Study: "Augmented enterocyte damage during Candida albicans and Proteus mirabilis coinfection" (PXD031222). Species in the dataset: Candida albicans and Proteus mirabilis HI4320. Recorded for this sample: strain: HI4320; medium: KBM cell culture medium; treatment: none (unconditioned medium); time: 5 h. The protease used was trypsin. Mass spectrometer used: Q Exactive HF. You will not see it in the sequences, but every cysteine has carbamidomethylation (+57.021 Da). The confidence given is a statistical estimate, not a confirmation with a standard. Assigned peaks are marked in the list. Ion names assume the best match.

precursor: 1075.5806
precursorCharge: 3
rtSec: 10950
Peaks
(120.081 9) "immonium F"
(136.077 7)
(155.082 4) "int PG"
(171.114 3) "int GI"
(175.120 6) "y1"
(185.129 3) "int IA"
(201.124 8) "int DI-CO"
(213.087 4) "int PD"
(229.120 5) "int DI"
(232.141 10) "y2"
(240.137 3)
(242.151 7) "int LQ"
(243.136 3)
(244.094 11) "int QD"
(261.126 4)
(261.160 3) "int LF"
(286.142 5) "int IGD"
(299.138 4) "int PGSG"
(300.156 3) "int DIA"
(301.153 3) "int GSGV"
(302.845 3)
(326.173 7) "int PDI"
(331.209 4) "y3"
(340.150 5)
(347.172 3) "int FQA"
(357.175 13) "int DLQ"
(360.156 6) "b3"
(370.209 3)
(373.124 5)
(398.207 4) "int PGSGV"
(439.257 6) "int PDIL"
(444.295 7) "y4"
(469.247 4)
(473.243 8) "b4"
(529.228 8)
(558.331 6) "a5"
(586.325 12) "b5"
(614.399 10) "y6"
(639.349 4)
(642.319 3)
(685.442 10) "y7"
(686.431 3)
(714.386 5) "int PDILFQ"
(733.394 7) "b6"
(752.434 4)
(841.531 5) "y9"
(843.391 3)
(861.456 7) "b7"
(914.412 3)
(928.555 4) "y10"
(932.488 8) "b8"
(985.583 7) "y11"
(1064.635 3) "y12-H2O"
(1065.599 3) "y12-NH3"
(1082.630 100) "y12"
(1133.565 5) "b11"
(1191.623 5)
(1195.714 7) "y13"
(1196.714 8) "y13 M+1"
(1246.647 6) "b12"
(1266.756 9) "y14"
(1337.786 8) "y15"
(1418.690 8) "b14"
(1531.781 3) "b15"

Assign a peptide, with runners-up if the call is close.
FPDILFQASGGIGDLQDIAALPGSGVAGIIVGR
How sure: almost certain

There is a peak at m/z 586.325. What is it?
Assignment for m/z 586.325: b5, i.e. the first 5 residues (FPDIL), charge 1+.

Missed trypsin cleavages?
Missed sites: 0.